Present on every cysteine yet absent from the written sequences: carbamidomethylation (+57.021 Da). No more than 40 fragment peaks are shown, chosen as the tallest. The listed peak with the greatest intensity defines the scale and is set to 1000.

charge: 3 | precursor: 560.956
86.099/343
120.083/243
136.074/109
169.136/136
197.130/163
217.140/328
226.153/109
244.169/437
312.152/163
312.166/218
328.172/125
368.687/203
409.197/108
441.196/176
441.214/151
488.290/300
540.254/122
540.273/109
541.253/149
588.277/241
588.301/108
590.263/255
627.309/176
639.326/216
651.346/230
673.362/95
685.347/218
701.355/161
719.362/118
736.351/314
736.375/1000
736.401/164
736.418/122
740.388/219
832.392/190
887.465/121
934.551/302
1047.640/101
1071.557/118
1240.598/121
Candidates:
#1 MLPVDEFLPVMFDK, good
Bond coverage: 5 of 13 | Protein match: Procollagen galactosyltransferase 1 (COLGALT1, Q8NBJ5) | Residues: 518-531 | Order taken from the database: M1-V4, D5-F7, M11-K14
Peak annotations: immonium L/I 86.099, immonium F 120.083, a(2) 217.140, int PVM 328.172, y(6)^2 368.687, y(4) 540.254, y(5) 639.326, int PVDEFL 701.355, y(6) 736.375, b(7) 832.392, y(10) 1240.598

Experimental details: Sample from Homo sapiens. Proteins were digested with trypsin. Recorded on TripleTOF 5600.